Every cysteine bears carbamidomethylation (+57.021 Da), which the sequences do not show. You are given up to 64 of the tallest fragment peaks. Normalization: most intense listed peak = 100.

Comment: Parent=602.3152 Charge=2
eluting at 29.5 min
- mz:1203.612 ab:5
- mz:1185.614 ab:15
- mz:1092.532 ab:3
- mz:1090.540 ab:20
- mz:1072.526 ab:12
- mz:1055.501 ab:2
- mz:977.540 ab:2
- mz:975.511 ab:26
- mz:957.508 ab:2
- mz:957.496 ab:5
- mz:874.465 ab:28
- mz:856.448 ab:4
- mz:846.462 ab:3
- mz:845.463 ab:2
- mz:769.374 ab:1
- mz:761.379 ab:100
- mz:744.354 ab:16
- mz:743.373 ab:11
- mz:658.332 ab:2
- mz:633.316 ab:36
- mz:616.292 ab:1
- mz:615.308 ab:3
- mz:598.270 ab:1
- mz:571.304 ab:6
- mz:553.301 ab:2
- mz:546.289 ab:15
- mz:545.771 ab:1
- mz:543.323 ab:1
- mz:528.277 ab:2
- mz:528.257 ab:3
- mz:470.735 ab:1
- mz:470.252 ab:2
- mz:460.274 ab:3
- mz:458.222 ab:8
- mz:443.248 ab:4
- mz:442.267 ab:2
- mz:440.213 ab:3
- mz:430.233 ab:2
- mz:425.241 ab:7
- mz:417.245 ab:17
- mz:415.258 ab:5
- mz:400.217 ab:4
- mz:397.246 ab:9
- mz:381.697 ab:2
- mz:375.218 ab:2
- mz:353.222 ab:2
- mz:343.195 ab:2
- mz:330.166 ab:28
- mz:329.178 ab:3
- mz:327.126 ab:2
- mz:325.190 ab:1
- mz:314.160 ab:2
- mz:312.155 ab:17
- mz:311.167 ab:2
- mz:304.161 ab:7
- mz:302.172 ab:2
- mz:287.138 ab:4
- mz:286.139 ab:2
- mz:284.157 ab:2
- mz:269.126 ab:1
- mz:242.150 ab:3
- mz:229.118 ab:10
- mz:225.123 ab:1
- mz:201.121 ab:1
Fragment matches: 304.161: y(2) +ER, 417.245: y(3) +I, 546.289: y(4) +E, 633.316: y(5) +S, 761.379: y(6) +Q, 874.465: y(7) +L, 975.511: y(8) +T, 1090.540: y(9) +D, 545.771: y(9)^2, 229.118: b(2) +LD, 330.166: b(3) +T, 443.248: b(4) +L, 571.304: b(5) +Q, 658.332: b(6) +S, 287.138: y(2)-NH3, 400.217: y(3)-NH3, 528.277: y(4)-H2O, 615.308: y(5)-H2O, 616.292: y(5)-NH3, 743.373: y(6)-H2O, 744.354: y(6)-NH3, 856.448: y(7)-H2O, 957.496: y(8)-H2O, 1072.526: y(9)-H2O, 312.155: b(3)-H2O, 425.241: b(4)-H2O, 553.301: b(5)-H2O, 769.374: b(7)-H2O, 201.121: a(2), 302.172: a(3), 1203.612: precursor, 242.150: internal-LQ, 343.195: internal-TLQ, 458.222: internal-DTLQ
Interpretation: LDTLQSEIER
ID confidence: 99%
Not ruled out: none found
Modifications: none
Molecular formula: C50H86N14O20
Theoretical neutral mass: 1202.6143 Da
Intensity explained: 83%
Backbone bonds with an ion: 8 of 9
Protein match: Phosphate-specific transport system accessory protein PhoU homolog (phoU, B8GYG5)
Protein positions: 56-65
Species: Caulobacter vibrioides

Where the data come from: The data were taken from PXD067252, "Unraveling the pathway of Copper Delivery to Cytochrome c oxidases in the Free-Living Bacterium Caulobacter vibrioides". Taxon: Caulobacter vibrioides NA1000. Washed cell pellets lysed by pressure disruption with 0.01% SDS; FASP with DTT/iodoacetamide and overnight trypsin digestion; nanoElute C18 25 cm nano-LC coupled to timsTOF Pro, DDA-PASEF, Mascot search. The sample: strain: NA1000; material: whole cells. Digested with trypsin. Instrument | timsTOF Pro.